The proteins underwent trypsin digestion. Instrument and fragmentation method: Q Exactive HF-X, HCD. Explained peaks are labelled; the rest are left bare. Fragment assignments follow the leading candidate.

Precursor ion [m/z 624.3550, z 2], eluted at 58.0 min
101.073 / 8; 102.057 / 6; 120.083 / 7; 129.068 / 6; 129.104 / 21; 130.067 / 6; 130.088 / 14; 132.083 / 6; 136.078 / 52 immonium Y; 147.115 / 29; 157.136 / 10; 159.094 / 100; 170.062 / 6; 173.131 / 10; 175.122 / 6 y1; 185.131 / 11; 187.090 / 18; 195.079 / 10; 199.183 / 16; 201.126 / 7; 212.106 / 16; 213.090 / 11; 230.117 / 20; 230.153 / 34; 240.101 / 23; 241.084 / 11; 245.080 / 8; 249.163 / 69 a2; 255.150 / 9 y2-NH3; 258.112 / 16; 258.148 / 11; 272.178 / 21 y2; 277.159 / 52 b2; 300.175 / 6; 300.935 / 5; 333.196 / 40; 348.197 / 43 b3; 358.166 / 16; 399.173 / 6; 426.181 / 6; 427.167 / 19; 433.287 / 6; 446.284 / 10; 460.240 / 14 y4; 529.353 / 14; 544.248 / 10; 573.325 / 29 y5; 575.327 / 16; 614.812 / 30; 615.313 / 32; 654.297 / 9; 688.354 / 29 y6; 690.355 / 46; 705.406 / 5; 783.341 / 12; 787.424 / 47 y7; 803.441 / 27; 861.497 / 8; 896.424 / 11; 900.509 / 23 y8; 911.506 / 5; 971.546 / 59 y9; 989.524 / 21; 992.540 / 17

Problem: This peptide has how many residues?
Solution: Residue count: 11.

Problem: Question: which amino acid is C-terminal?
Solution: R, arginine.

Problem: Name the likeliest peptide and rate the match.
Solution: YLAIVDLGMPR (99%)
Probable co-eluting peptide: QEWIDELWK/2 at m/z 623.82, with 147.12 = y1, 258.11 = b2, 333.20 = y2, 446.28 = y3, 575.33 = y4, 690.36 = y5, 803.44 = y6, 989.52 = y7